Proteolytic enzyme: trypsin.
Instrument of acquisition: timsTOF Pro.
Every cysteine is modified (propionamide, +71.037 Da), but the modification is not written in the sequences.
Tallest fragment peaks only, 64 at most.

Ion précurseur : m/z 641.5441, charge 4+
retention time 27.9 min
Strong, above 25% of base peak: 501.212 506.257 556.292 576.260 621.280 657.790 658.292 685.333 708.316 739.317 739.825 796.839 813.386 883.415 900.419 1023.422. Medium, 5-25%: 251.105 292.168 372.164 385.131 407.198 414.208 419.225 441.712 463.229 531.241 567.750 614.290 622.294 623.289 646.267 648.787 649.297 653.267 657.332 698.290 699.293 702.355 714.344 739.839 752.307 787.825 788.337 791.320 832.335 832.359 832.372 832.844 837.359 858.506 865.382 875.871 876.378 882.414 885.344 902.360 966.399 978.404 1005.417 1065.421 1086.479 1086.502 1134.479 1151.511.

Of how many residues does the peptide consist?
It contains 23 residues.

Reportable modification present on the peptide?
Yes. Modification entry: deamidation on N18.

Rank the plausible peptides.
AIAHYEQSADYYKGEESN[+0.9840]SSANK (confident, 98%)

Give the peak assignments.
372.164 (int(AHY)), 407.198 (b7++), 419.225 (y4), 441.712 (b8-H2O++), 501.212 (int(AHYE)), 506.257 (y5), 556.292 (b5), 567.750 (y11-NH3++), 576.260 (y11++), 621.280 (y6), 648.787 (y12-H2O++), 657.332 (a6), 657.790 (y12++), 658.292 (y12++ M+1), 685.333 (b6), 698.290 (b12-NH3++), 708.316 (y7), 739.317 (y13++), 739.825 (y13++ M+1), 787.825 (y14-H2O++), 788.337 (y14-NH3++), 796.839 (y14++), 813.386 (b7), 832.359 (y15++), 837.359 (y8), 875.871 (y16++), 876.378 (y16++ M+1), 882.414 (b8-H2O), 900.419 (b8), 966.399 (y9), 1005.417 (y10-H2O), 1023.422 (y10), 1086.479 (b10), 1134.479 (y11-NH3), 1151.511 (y11)

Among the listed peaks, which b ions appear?
b5, b6, b7, b8 and b10.

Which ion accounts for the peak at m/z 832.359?
m/z 832.359 is y15++: the last 15 residues (ADYYKGEESNSSANK), charge 2+.